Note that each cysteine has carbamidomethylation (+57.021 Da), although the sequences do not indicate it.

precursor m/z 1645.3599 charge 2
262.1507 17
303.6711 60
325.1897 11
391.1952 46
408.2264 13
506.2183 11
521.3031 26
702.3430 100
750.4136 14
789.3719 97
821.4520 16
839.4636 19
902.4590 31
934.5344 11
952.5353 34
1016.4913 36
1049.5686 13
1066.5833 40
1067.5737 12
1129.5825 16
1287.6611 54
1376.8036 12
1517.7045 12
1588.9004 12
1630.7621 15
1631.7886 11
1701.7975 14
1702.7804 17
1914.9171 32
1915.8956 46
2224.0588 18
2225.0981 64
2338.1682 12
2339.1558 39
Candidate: GPLGTITQAINPLVNVANNDGTLNLSPVDESR, confident
Modified residues: none
Elemental formula: C140H233N41O50
Precursor mass error: +3.1 ppm
Matched intensity: 70%
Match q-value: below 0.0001
Protein: Large ribosomal subunit protein uL6 (rplF, A0AA88Z7M0)
Protein positions: 27-58
Fragment ions: {"262.1507": "y2", "391.1952": "y3", "506.2183": "y4", "702.3430": "y6", "789.3719": "y7", "902.4590": "y8", "1016.4913": "y9", "1129.5825": "y10", "1287.6611": "y12", "1630.7621": "y15", "1701.7975": "y16", "1914.9171": "y18", "2338.1682": "y22", "325.1897": "b4", "839.4636": "b9", "952.5353": "b10", "1066.5833": "b11", "1588.9004": "b16", "408.2264": "b5-H2O", "521.3031": "b6-H2O", "750.4136": "b8-H2O", "821.4520": "b9-H2O", "934.5344": "b10-H2O", "1049.5686": "b11-NH3"}

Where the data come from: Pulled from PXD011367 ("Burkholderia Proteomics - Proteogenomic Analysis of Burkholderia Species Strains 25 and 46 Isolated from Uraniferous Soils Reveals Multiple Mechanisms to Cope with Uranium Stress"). The sample was taken from Burkholderia sp. H5.7(2011). Sample conditions: strain: SRS-46; genome: SAMN08567954; material: cells; treatment: untreated (no uranium); dose: 0 µM uranium; time: 1 day; medium: 4 M medium with 0.04% yeast extract. Digested with trypsin. Mass spectrometer: Q Exactive.